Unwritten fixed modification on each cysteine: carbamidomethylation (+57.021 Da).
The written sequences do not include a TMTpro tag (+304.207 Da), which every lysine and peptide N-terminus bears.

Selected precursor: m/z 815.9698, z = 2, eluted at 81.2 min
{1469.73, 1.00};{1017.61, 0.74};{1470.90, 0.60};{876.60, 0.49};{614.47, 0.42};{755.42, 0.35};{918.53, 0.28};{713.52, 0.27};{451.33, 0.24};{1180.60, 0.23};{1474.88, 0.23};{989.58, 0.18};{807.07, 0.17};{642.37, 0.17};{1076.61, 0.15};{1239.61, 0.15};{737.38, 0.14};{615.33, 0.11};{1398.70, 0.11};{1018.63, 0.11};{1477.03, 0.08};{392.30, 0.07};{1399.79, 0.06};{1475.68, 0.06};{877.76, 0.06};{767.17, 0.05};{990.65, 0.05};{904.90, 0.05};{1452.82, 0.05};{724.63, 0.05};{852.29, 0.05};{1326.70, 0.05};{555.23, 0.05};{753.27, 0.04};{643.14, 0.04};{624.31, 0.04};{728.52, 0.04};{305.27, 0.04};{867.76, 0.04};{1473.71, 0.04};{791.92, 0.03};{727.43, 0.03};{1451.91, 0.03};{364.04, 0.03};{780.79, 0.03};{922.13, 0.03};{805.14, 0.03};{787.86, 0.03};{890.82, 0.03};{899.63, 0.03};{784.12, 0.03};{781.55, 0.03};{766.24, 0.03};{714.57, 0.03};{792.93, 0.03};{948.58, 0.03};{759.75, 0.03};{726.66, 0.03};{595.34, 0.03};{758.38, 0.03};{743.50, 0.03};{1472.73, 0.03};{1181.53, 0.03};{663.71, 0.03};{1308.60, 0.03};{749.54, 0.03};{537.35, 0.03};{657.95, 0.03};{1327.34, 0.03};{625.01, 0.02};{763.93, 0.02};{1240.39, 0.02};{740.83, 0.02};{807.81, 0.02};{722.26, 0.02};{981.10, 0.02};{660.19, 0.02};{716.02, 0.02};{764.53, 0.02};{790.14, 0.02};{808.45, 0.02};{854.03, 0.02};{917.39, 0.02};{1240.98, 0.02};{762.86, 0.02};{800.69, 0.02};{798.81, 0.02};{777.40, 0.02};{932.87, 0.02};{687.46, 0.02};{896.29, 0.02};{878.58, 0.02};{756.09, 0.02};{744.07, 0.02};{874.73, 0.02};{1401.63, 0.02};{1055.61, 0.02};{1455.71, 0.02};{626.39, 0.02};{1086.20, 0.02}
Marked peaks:
- y1 +K, 451.33
- y3 +VY, 713.52
- y4 +Y, 876.60
- y5 +I, 989.58
- y6 +S, 1076.61
- y7 +Y, 1239.61
- b1 +S, 392.30
- b3 +YS, 642.37
- b4 +I, 755.42
- b5 +Y, 918.53
- b6 +V, 1017.61
- b7 +Y, 1180.60
- b2-H2O, 537.35
- b3-H2O, 624.31
- b4-H2O, 737.38
- a4, 727.43
- y2 or a3, 614.47
- precursor-H2O^2+, 807.07
- y3 M+1, 714.57
- y4 M+1, 877.76
- y5 M+1, 990.65
- b6 M+1, 1018.63
- b7 M+1, 1181.53
Best match: SYSIYVYK
Posterior probability: 99%
Chemical formula: C66[13C]14H121N11[15N]4O20
Monoisotopic mass: 1629.9263 Da
Explained intensity: 51%
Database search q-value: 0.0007
Precursor neutral mass: 1629.925 Da
Peptide ends: one end was not made by the enzyme
Order taken from the database: none

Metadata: This sample is of Mus musculus origin. Digest: trypsin. The instrument in this experiment was Orbitrap Eclipse; ions were fragmented by CID. Fragment masses are of low resolution, good to about 0.5 m/z.